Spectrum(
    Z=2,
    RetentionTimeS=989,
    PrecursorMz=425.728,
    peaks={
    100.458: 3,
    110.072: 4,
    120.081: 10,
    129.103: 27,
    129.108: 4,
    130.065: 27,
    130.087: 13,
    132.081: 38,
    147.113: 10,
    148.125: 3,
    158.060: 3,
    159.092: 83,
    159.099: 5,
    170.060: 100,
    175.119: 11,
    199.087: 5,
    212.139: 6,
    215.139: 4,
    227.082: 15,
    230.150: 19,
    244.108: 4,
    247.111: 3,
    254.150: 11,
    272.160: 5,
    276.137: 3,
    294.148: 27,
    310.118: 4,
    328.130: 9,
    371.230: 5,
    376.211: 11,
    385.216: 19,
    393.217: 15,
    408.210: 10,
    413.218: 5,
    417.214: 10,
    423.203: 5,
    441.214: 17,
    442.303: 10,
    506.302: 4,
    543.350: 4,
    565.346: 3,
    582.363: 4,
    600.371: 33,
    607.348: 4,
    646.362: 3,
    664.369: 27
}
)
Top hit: WGTLVM(ox)K
Conf.: confident
Mods: oxidation on M6; Chemical formula: C39H63N9O10S; Bonds covered: 6 of 6; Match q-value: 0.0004; Organism: Mus musculus
Interpreted peaks: 129.103: y1-H2O, 130.087: y1-NH3, 147.113: y1, 159.092: immonium W, 230.150: y2-CH4SO, 244.108: b2, 254.150: GTL-H2O internal, 272.160: GTL internal, 276.137: y2-H2O, 294.148: y2, 371.230: GTLV internal, 393.217: y3, 417.214: p-NH3 2+, 442.303: y4-CH4SO, 506.302: y4, 543.350: y5-CH4SO, 600.371: y6-CH4SO, 607.348: y5, 646.362: y6-H2O, 664.369: y6

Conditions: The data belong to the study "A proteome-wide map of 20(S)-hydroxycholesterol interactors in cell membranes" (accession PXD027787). Source organism: Mus musculus. Experimental condition: strain: NIH3T3; material: cell lysate; extract: biotinylated 20(S)-hydroxycholesterol probe pulldown. Digested with trypsin. Peptides were fragmented with HCD.